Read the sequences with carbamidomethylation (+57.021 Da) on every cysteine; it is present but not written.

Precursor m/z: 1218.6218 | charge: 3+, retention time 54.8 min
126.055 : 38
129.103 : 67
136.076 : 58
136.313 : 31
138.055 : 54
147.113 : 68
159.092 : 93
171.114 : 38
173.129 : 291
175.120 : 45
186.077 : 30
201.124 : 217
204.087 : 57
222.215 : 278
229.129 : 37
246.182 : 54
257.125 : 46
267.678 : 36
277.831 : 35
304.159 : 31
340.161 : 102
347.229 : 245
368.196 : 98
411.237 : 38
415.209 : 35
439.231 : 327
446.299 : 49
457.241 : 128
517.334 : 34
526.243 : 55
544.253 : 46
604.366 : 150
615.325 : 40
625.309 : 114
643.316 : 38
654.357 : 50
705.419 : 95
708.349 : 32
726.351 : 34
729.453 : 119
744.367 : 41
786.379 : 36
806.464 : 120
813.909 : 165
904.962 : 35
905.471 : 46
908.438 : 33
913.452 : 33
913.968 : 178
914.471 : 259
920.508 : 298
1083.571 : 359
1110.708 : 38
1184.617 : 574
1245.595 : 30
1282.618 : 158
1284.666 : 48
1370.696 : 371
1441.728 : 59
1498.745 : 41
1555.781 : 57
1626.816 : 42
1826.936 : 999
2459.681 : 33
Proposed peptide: KRRAVGIWHCGSCMKTVAGGAWTYNTTSAVTVK
Confidence: 90%
Modified residues: only the fixed ones | Formula: C158H253N49O45S3 | Calculated monoisotopic mass: 3652.8177 Da | Mass error: +7.1 ppm | Protein match: Large ribosomal subunit protein eL43 (RPL37A, P61513) | Location: 48-80 | Neutral mass: 3652.844 Da | Order taken from the database: K1-K15, T16-V17
Peak assignments: y1-H2O at 129.10, Imm-Y at 136.08, y1 at 147.11, Imm-W at 159.09, int(AV) at 171.11, int(TV-CO) at 173.13, int(TV) at 201.12, y2 at 246.18, int(AGGA) at 257.13, y3 at 347.23, y4 at 446.30, y5 at 517.33, y6 at 604.37, y7 at 705.42, y8 at 806.46, y16++ at 813.91, y18-H2O++ at 904.96, y18-H2O++ isotope at 905.47, y18++ at 913.97, y18++ isotope at 914.47, y9 at 920.51, y10 at 1083.57, y11 at 1184.62, y12 at 1370.70, y13 at 1441.73, y14 at 1498.75, y15 at 1555.78, y16 at 1626.82, y18 at 1826.94

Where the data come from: The sample originates from Homo sapiens. The sample: material: kidney tissue; method: LC-MS/MS, Q Exactive HF. Spectra were acquired by HCD fragmentation.